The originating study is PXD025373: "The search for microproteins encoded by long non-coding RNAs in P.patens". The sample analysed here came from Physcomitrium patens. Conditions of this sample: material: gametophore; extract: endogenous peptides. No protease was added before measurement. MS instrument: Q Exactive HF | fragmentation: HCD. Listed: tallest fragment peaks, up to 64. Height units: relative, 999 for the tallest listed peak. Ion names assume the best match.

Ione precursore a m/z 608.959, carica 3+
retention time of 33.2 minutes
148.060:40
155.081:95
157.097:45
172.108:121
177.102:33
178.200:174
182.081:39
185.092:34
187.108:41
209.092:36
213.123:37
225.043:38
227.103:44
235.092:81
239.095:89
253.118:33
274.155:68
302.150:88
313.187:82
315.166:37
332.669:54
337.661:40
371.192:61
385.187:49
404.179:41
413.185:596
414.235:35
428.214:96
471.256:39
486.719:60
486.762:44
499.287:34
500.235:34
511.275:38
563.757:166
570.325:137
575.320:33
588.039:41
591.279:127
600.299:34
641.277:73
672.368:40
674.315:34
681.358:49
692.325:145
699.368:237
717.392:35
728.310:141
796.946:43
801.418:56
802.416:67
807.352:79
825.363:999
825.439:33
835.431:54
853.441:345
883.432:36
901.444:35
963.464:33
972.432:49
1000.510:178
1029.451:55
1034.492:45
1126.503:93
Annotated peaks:
* 235.09 = y2 +TD
* 641.28 = y5 +KDY
* 728.31 = y6 +S
* 825.36 = y7 +P
* 413.19 = y7++
* 972.43 = y8 +F
* 486.72 = y8++
* 1029.45 = y9 +G
* 1126.50 = y10 +P
* 563.76 = y10++
* 315.17 = b3 +AKD
* 414.24 = b4 +V
* 471.26 = b5 +G
* 570.33 = b6 +V
* 699.37 = b7 +E
* 853.44 = b9 +PG
* 1000.51 = b10 +F
* 807.35 = y7-H2O
* 404.18 = y7-H2O++
* 681.36 = b7-H2O
* 835.43 = b9-H2O
* 155.08 = internal-PG
* 157.10 = internal-VG
* 185.09 = internal-PS
* 209.09 = internal-EP-H2O
* 227.10 = internal-EP
* 302.15 = internal-PGF
* 313.19 = internal-PSK
* 371.19 = internal-DVGV
* 428.21 = internal-PSKD
* 591.28 = internal-PSKDY
* 692.33 = internal-PSKDYT
Putative IDs: {"AKDVGVEPGFPSKDYTD": "99%"}
Molecular formula: C81H121N19O29 | Monoisotopic mass: 1823.8578 Da | Explained intensity: 74% | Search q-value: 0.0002 | Measured neutral mass: 1823.855 Da